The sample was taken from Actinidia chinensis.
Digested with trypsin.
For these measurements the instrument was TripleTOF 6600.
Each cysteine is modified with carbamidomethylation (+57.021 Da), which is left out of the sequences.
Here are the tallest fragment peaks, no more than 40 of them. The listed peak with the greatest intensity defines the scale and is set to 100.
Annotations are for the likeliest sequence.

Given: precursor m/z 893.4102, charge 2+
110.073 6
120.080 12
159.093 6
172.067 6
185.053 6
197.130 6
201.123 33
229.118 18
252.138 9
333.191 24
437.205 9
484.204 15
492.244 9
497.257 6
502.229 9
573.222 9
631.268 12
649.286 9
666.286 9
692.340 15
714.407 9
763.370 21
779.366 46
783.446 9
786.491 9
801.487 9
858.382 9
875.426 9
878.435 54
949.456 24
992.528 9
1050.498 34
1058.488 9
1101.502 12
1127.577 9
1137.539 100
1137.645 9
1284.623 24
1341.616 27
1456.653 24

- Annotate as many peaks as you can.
  333.19 y2 +WK; 692.34 y5 +DML; 763.37 y6 +A; 949.46 y7 +W; 1050.50 y8 +T; 1137.54 y9 +S; 1284.62 y10 +F; 1341.62 y11 +G; 1456.65 y12 +D; 779.37 y13++ +T; 229.12 b2 +EV; 649.29 b6; 484.20 b5-H2O; 631.27 b6-H2O; 201.12 a2; 120.08 imm(F); 159.09 imm(W)

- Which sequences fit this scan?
  EVTDGFSTWADMLWK (confident)

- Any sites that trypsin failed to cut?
  Missed sites: 0.

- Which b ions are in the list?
  b2 and b6.

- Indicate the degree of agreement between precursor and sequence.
  The theoretical m/z is 893.4113, which gives an error of -1.2 ppm.

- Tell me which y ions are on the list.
  y2, y5, y6, y7, y8, y9, y10, y11, y12 and y13.